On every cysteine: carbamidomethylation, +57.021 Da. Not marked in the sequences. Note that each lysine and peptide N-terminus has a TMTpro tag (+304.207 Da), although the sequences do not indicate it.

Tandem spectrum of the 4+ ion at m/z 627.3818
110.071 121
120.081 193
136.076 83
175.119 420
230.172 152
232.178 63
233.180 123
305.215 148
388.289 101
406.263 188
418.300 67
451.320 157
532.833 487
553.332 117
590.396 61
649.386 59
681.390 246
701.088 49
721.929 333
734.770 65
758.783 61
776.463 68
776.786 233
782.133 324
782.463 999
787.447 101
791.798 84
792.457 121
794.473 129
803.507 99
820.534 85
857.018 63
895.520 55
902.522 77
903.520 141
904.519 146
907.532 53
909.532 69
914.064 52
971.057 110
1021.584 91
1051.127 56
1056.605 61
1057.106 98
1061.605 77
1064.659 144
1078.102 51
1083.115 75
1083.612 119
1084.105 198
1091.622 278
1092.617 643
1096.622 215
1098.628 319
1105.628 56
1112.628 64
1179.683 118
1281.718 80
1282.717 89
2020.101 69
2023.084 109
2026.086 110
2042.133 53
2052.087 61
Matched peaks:
ion	m/z
immonium F	120.081
y1	175.119
whole tag	305.215
b1	406.263
y6²⁺	532.833
b2	553.332
y2-NH3	590.396
int(TKD)	649.386
b3	681.390
y12³⁺	701.088
b7²⁺	721.929
b4-H2O	776.463
b8²⁺	787.447
int(KDMI)	792.457
b4	794.473
y4-NH3	803.507
y4	820.534
y9²⁺	857.018
b5	895.520
y12²⁺	1051.127
y6	1064.659
y7	1179.683
ID: TFQLTKDMINVKR, 99%
Mods: only the fixed ones
Precursor mass error: +2.3 ppm
Explained intensity: 35%
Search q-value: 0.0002
Protein match: Glycine--tRNA ligase (GARS1, P41250)

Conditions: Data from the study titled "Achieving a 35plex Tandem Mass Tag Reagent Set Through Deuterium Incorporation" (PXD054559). The analysed material came from Homo sapiens. Conditions of this sample: material: cells. Proteins were cut into peptides with trypsin. Spectra were acquired by HCD fragmentation.